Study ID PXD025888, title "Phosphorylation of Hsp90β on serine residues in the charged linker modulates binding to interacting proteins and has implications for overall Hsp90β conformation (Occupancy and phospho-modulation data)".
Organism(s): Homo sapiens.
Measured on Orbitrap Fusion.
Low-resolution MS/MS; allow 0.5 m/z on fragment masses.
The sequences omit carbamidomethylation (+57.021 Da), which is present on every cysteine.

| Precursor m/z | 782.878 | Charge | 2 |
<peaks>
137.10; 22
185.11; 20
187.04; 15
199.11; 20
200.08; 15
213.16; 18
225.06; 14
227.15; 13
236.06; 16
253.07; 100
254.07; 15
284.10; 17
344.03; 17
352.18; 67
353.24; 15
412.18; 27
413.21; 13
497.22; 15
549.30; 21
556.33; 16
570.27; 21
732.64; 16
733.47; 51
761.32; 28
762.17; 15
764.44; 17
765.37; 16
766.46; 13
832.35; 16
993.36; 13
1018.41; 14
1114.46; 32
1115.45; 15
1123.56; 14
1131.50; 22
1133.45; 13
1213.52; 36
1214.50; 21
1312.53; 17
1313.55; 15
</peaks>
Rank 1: unassigned